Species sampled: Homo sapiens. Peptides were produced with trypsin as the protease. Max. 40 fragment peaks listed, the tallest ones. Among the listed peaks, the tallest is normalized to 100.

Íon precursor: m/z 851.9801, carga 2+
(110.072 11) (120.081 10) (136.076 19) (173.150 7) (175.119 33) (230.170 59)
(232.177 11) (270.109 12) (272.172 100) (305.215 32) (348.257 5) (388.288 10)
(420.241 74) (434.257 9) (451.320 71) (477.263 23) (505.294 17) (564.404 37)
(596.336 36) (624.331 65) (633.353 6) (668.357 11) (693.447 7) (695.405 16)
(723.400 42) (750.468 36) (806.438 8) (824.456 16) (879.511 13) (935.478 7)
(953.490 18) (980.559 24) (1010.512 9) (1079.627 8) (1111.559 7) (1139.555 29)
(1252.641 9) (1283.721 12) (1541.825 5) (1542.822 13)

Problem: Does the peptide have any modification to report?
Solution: Yes, list a TMTpro tag on the N-terminus and a TMTpro tag on K10.

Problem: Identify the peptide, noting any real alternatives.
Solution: [TMTpro]-DGFVTEGELK[TMTpro]
Confidence in the match: 0.99

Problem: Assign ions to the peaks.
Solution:
ion	m/z
immonium F	120.081
intact tag	305.215
b1	420.241
y1	451.320
b2	477.263
y2	564.404
a3	596.336
b3	624.331
y9-H2O(2+)	633.353
y3	693.447
a4	695.405
b4	723.400
y4	750.468
b5-H2O	806.438
y5	879.511
b6-H2O	935.478
b6	953.490
y6	980.559
b7	1010.512
y7	1079.627
a8	1111.559
b8	1139.555
b9	1252.641
y9	1283.721

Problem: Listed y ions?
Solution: y1, y2, y3, y4, y5, y6, y7 and y9.

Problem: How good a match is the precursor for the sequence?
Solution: The computed m/z is 851.9790; the error is therefore +1.3 ppm.

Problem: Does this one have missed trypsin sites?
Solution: Zero.

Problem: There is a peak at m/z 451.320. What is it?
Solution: The peak at m/z 451.320 belongs to y1, i.e. the last residue (K), charge 1+.